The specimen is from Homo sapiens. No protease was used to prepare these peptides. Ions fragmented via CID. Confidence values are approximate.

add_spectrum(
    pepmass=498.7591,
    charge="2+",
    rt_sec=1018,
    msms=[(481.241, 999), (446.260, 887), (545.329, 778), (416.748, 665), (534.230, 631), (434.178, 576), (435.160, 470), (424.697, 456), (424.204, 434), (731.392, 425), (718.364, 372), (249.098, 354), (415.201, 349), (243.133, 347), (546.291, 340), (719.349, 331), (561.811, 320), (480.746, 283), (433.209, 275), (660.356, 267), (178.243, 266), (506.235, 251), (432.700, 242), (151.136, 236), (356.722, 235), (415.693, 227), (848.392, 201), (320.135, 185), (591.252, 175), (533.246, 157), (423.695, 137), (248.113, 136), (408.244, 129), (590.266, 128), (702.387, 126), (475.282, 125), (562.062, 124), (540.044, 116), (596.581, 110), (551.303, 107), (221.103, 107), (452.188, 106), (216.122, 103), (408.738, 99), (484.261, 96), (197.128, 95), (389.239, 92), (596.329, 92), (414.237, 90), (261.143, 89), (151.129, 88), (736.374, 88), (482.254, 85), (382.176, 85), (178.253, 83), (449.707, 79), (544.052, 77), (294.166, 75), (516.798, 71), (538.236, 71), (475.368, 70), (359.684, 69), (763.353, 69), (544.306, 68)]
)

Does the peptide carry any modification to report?
No modification to report.

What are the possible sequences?
QHADVGKEL
Probability correct: 99%

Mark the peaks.
243.133: y(2)-H2O, 248.113: b(2)-H2O, 249.098: b(2)-NH3, 261.143: y(2), 320.135: b(3)-NH3, 359.684: b(7)-H2O++, 389.239: y(3), 414.237: internal-VGKE, 424.204: b(8)-H2O++, 424.697: b(8)-NH3++, 433.209: b(8)++, 434.178: b(4)-H2O, 435.160: b(4)-NH3, 446.260: y(4), 452.188: b(4), 533.246: b(5)-H2O, 534.230: b(5)-NH3, 545.329: y(5), 590.266: b(6)-H2O, 591.252: b(6)-NH3, 660.356: y(6), 718.364: b(7)-H2O, 719.349: b(7)-NH3, 731.392: y(7), 736.374: b(7), 848.392: b(8)-NH3